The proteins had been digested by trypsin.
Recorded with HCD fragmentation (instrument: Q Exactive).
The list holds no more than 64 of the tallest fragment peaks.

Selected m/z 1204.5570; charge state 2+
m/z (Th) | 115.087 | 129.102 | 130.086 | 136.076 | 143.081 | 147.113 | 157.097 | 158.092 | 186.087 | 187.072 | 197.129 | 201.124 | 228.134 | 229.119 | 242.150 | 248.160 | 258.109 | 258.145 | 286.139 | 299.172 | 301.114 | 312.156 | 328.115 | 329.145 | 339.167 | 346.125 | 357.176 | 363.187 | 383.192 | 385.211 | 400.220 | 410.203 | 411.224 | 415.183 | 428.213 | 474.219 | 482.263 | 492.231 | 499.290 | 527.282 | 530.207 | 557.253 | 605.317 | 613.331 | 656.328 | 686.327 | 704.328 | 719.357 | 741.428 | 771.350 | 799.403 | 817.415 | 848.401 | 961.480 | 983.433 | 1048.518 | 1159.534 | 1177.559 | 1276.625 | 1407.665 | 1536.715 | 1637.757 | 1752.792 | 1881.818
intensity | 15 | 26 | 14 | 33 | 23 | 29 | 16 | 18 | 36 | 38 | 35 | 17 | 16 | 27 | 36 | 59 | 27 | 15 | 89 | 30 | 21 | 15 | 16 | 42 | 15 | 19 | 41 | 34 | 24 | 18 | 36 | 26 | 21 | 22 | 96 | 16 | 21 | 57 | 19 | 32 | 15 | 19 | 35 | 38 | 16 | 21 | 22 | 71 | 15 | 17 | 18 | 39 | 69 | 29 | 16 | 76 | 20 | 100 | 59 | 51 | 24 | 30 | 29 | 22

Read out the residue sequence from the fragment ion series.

For precursor m/z 1204.5570 and charge 2+: neutral mass 2407.099 Da.

With water plus a proton (19.018) as the starting point, the y ladder from the C-terminus reads:
y1 147.113: +128.095 = K
y2 248.160: +101.047 = T
y3 363.187: +115.027 = D
y4 492.231: +129.044 = E
y5 605.317: +113.086 = L/I
y6 719.357: +114.040 = N
y7 848.401: +129.044 = E
y8 961.480: +113.079 = L/I
y9 1048.518: +87.038 = S
y10 1177.559: +129.041 = E
y11 1276.625: +99.066 = V
y12 1407.665: +131.040 = M
y13 1536.715: +129.050 = E
y14 1637.757: +101.042 = T
y15 1752.792: +115.035 = D
y16 1881.818: +129.026 = E
Beyond the last y ion, up to the whole peptide (MH+): 526.29 = a stretch that the mass alone does not identify

b ladder from the N-terminus, baseline proton = 1.007:
b2 143.081: +142.074 = tentatively A + A
b3 242.150: +99.069 = V
b4 299.172: +57.022 = G
b5 428.213: +129.041 = E
b6 527.282: +99.069 = V
b7 656.328: +129.046 = E
b8 771.350: +115.022 = D

Result: <gap 142.074>VGEVEDTEMVESLENLEDTK, incomplete where a mass is shown. Each L may be isoleucine.

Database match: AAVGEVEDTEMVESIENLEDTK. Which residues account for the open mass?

142.074 = AA (calculated 142.074)
The whole peptide comes to 2407.095 Da, against 2407.099 measured.

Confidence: firm, 99%
Peak labels:
115.087,a2
129.102,y1-18
130.086,y1-17
143.081,b2
147.113,y1
157.097,VG internal
187.072,GE internal
201.124,SI internal
228.134,NL internal
229.119,EV internal
242.150,b3
248.160,y2
286.139,VGE internal
299.172,b4
328.115,EDT-18 internal
339.167,IEN-18 internal
346.125,EDT internal
357.176,IEN internal
363.187,y3
385.211,VGEV internal
400.220,a5
410.203,b5-18
415.183,GEVE internal
428.213,b5
474.219,y4-18
492.231,y4
499.290,a6
527.282,b6
605.317,y5
656.328,b7
719.357,y6
771.350,b8
848.401,y7
961.480,y8
983.433,b10-18
1048.518,y9
1159.534,y10-18
1177.559,y10
1276.625,y11
1407.665,y12
1536.715,y13
1637.757,y14
1752.792,y15
1881.818,y16